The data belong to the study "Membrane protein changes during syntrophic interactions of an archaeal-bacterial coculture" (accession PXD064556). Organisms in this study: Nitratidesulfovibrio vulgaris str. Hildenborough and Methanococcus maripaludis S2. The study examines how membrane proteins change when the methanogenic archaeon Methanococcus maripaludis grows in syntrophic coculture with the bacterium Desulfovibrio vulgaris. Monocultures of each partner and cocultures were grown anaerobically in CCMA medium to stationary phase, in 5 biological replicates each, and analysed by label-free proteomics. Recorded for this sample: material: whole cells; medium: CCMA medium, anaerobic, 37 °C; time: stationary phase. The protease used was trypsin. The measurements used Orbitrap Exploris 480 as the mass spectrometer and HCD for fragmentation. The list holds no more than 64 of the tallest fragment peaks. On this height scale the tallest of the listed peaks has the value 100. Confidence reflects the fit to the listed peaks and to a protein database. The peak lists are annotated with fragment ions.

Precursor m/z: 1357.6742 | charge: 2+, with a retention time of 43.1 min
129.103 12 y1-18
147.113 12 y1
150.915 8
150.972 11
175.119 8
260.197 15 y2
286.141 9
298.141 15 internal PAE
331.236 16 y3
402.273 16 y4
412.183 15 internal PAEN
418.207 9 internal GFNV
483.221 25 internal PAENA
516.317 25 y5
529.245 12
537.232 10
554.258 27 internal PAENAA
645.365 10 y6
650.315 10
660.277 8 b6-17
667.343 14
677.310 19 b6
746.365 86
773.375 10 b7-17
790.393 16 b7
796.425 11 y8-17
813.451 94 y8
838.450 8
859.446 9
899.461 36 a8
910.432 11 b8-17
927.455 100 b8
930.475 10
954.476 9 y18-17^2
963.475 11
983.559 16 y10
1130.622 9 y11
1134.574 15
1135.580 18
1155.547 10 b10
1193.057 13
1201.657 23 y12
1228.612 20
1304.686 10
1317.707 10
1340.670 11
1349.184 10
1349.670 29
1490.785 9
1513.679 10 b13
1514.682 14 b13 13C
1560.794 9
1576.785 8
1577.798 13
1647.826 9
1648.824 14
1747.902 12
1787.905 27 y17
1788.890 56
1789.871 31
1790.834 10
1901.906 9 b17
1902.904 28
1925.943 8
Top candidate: MQGFNVLHPMGWDAFGLPAENAAIK, 99%
Modified residues: none | Precursor error: +7.1 ppm | Bonds covered: 14 of 24 | From protein: Leucine--tRNA ligase (leuS, Q72CT7) | Residues the ladder does not order: M1-V6, P9-M10, G11-D13, G16-L17, P18-A19
Another precursor seems to contribute: GEVIGINTAIVASGQGIGFAIPSNMAAR/2 at m/z 1357.73, with 175.119 y1 | 286.141 b3 | 746.365 y7 | 859.446 y8 | 1134.574 y11 | 1304.686 y13 | 1647.826 y17